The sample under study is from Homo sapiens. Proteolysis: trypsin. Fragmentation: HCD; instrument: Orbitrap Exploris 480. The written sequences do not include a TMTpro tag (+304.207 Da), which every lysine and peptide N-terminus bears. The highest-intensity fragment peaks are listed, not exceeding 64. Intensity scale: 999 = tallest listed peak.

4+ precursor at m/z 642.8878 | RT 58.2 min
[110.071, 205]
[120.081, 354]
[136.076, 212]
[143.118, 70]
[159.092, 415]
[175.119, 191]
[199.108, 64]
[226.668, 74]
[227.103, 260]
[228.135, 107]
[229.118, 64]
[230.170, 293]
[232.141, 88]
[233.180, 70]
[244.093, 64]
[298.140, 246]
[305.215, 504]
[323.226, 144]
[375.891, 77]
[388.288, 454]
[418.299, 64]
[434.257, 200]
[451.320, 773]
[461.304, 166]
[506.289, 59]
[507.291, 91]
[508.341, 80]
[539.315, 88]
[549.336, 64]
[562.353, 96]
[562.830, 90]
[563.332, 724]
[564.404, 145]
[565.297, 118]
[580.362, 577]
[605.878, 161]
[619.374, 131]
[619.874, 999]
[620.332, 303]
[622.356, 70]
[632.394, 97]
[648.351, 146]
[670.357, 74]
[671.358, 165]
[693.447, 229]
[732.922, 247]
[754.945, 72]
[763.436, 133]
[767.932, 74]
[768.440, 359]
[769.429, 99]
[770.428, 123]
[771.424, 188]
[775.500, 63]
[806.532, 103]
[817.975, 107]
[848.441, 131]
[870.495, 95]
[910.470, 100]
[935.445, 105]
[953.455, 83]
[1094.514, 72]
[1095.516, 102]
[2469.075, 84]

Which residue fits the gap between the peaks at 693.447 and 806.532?
The distance between the peaks is 113.085, which fits the residue mass of leucine or isoleucine (L/I), 113.084.

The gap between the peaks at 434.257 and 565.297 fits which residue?
Observed difference: 131.040. Matching residue: methionine (M). Residue mass: 131.040.

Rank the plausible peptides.
EMQKLPEAVQLIEK, 99%

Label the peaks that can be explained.
298.14 = PEA internal | 305.22 = intact tag | 434.26 = b1 | 451.32 = y1 | 562.35 = y2-H2O | 563.33 = b4 2+ | 565.30 = b2 | 580.36 = y2 | 619.87 = b5 2+ | 693.45 = y3 | 732.92 = b7 2+ | 768.44 = b8 2+ | 806.53 = y4 | 817.98 = b9 2+

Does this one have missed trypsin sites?
Cleavage was missed after K4, for a total of 1.

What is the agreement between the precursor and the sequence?
Using the theoretical m/z of 642.8867, one obtains an error of +1.7 ppm.

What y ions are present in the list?
y1, y2, y3 and y4.

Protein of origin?
Gamma-soluble NSF attachment protein (NAPG, Q99747), residues 87 to 100.